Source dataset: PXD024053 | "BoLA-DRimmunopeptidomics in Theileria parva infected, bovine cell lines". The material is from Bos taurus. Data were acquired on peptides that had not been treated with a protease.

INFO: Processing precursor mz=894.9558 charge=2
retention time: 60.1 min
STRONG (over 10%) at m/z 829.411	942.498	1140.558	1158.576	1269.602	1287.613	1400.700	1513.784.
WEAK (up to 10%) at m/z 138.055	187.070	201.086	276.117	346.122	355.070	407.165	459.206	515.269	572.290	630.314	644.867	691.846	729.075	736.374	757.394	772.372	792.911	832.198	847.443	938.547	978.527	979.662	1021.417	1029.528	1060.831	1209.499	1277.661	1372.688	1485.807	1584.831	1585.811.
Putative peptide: RNTEQSIISEELIAEG - near certain, 99%
Modified residues: none
Mass error: +3.9 ppm
Bonds covered: 8 of 15
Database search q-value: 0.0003
Source protein: Nudix hydrolase 5 (NUDT5, A0AAA9TPZ1)
Location: 10-25
Taxon: Bos taurus
Observed mass: 1787.897 Da
Order taken from the database: R1-I7, E15-G16
Explained peaks: 187.07 -> y2-H2O, 201.09 -> internal AE, 276.12 -> y3, 346.12 -> internal SEE, 459.21 -> internal ISEE, 515.27 -> b9 2+, 691.85 -> b12-H2O 2+, 757.39 -> b13 2+, 792.91 -> b14 2+, 829.41 -> b7, 942.50 -> b8, 1029.53 -> b9, 1140.56 -> b10-H2O, 1158.58 -> b10, 1269.60 -> b11-H2O, 1287.61 -> b11, 1400.70 -> b12, 1513.78 -> b13, 1584.83 -> b14